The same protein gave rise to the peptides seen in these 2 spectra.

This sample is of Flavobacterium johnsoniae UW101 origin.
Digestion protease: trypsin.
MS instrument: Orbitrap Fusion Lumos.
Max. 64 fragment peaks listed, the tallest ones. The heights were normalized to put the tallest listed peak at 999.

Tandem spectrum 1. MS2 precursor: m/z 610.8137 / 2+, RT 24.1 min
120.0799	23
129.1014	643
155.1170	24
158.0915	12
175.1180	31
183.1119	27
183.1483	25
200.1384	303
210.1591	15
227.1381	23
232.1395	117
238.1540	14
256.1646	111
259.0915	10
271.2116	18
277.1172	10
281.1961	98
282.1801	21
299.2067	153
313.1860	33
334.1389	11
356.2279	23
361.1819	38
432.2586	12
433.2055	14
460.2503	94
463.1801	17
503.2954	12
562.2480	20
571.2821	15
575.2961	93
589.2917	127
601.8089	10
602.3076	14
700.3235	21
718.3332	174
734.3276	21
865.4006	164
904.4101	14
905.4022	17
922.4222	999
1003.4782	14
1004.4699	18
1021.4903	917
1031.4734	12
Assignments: y_1 at 175.1180, y_2 at 232.1395, y_3 at 361.1819, y_4 at 460.2503, y_5 at 589.2917, y_6 at 718.3332, y_7 at 865.4006, y_7^2+ at 433.2055, y_8 at 922.4222, y_9 at 1021.4903, y_10^2+ at 575.2961, b_2 at 200.1384, b_3 at 299.2067, b_4 at 356.2279, b_5 at 503.2954, y_1-NH3 at 158.0915, y_5-H2O at 571.2821, y_6-H2O at 700.3235, y_8-H2O at 904.4101, y_8-NH3 at 905.4022, y_9-H2O at 1003.4782, y_9-NH3 at 1004.4699, b_2-NH3 at 183.1119, b_3-H2O at 281.1961, b_3-NH3 at 282.1801, a_3 at 271.2116, precursor-H2O^2+ at 601.8089, int. EE at 259.0915, int. FE at 277.1172, int. GFE at 334.1389, int. KVGF at 432.2586, int. GFEE at 463.1801, imm. F at 120.0799, precursor-H2O^2+ M+1 at 602.3076
Rank 1: AKVGFEEVEGR, 0.99

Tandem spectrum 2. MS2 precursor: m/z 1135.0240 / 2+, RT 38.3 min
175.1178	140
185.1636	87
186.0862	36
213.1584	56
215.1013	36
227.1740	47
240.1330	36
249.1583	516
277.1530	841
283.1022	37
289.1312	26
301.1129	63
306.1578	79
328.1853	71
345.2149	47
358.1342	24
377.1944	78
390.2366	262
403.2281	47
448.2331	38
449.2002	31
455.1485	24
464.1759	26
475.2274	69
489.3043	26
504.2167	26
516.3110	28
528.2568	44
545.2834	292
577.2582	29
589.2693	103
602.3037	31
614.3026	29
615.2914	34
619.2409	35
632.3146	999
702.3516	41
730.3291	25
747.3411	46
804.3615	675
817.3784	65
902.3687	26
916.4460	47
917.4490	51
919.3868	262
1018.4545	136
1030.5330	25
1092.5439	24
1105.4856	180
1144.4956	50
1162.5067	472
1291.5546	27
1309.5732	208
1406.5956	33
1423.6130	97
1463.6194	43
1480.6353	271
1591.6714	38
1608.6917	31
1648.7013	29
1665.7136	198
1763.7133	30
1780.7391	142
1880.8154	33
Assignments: y_1 at 175.1178, y_2 at 306.1578, y_3 at 377.1944, y_4 at 448.2331, y_5 at 545.2834, y_6 at 632.3146, y_7 at 747.3411, y_8 at 804.3615, y_9 at 919.3868, y_10 at 1018.4545, y_11 at 1105.4856, y_12 at 1162.5067, y_13 at 1309.5732, y_14 at 1423.6130, y_15 at 1480.6353, y_16 at 1608.6917, y_17 at 1665.7136, y_18 at 1780.7391, b_2 at 277.1530, b_3 at 390.2366, b_4 at 489.3043, y_2-NH3 at 289.1312, y_5-NH3 at 528.2568, y_6-H2O at 614.3026, y_6-NH3 at 615.2914, y_9-NH3 at 902.3687, y_12-H2O at 1144.4956, y_13-H2O at 1291.5546, y_14-NH3 at 1406.5956, y_15-NH3 at 1463.6194, y_16-NH3 at 1591.6714, y_17-NH3 at 1648.7013, y_18-NH3 at 1763.7133, a_2 at 249.1583, int. LV-CO at 185.1636, int. GQ at 186.0862, int. LV at 213.1584, int. VD at 215.1013, int. LL at 227.1740, int. PAA at 240.1330, int. DGQ at 301.1129, int. LVD at 328.1853, int. DGQG at 358.1342
Rank 1: YLLVDGQGNFGSVDGDSPAAMR, 0.99

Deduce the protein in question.
DNA gyrase subunit A (gyrA, A5FGR8).

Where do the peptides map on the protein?
YLLVDGQGNFGSVDGDSPAAMR (99-120), AKVGFEEVEGR (243-253).

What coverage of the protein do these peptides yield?
Out of 879 residues, 33; that is 4%.